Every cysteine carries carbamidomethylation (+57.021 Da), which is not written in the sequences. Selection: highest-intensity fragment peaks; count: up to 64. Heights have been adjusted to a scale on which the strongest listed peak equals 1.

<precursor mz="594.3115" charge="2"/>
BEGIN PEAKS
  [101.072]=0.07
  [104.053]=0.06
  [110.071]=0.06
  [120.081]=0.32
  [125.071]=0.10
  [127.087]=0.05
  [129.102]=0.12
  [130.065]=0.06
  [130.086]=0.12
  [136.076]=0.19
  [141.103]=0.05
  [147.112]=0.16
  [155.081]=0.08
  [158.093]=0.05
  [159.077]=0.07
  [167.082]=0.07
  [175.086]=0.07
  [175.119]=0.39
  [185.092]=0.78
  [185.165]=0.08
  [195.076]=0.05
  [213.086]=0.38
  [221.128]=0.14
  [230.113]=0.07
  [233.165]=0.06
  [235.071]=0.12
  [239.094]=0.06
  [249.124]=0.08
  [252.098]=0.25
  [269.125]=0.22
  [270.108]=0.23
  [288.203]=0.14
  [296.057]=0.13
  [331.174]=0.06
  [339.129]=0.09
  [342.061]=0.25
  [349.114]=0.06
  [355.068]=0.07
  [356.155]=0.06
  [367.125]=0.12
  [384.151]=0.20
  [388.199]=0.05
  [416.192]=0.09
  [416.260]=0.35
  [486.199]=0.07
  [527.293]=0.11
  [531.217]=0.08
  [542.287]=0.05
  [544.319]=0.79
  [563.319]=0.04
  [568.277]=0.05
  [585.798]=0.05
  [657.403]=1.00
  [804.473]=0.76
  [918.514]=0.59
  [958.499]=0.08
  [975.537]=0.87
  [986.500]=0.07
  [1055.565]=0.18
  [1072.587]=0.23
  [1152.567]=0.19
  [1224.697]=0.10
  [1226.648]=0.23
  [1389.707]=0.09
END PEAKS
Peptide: DPGNFLQQLR, probability 99%
Elemental formula: C52H82N16O16
Theoretical neutral mass: 1186.6095 Da
Error: -0.9 ppm
Bonds covered: 9 of 9
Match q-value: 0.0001
Protein match: Prohibitin-2a isoform X1 (phb2a, A0AC58GFD7)
Observed mass: 1186.608 Da
Stretches of unproven order: none
Explained peaks: 657.40 = y5, 975.54 = y8, 544.32 = y4, 185.09 = a2, 804.47 = y6, 918.51 = y7, 175.12 = y1, 213.09 = b2, 416.26 = y3, 120.08 = immonium F, 252.10 = b3-H2O, 1072.59 = y9, 270.11 = b3, 269.13 = internal PGN, 384.15 = b4, 1055.57 = y9-NH3, 288.20 = y2, 367.13 = b4-NH3, 527.29 = y4-NH3, 416.19 = internal PGNF, 531.22 = b5, 155.08 = internal PG, 101.07 = immonium Q, 356.16 = a4, 158.09 = y1-NH3, 195.08 = b2-H2O, 127.09 = internal PG-CO, 585.80 = prec-NH3++

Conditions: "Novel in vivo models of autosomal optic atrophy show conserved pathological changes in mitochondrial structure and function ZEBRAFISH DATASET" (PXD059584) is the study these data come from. The sample was prepared from Danio rerio. Recorded for this sample: material: larval heads. Digestion: trypsin. Recorded on Q Exactive. The software merged each recognised isotope cluster into one peak at charge 1.